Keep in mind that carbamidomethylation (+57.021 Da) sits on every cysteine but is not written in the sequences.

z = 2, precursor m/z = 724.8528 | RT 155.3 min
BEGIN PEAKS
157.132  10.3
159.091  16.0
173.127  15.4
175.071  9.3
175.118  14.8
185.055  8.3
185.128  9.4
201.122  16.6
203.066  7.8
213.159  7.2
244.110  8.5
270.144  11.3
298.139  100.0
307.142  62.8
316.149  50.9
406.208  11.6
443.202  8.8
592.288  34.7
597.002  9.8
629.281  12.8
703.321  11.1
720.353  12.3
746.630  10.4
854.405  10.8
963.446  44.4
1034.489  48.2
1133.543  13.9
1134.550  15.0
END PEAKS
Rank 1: DSIVAGWQWVCK
Conf.: very high, 99%
Elemental formula: C66H97N17O18S | Theoretical neutral mass: 1447.6918 Da | Share of listed intensity explained: 83% | Cleavages seen: 8 of 11 | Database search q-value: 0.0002 | Measured neutral mass: 1447.691 Da
Assignments:
307.142: y2
406.208: y3
592.288: y4
720.353: y5
963.446: y7
1034.489: y8
1133.543: y9
203.066: b2
316.149: b3
703.321: y5-NH3
185.055: b2-H2O
298.139: b3-H2O
175.071: a2
173.127: internal-SI-CO
201.122: internal-SI
213.159: internal-IV
443.202: internal-AGWQ
159.091: imm. W
1134.550: y9 13C

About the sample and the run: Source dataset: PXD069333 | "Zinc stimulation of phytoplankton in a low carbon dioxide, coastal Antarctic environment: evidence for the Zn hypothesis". Sample conditions: organism: marine phytoplankton community (marine metagenome); material: seawater particulate biomass on GFF filter; setting: coastal Antarctic surface ocean, shipboard incubation. Cleaved with trypsin. The spectra were recorded on Orbitrap Fusion.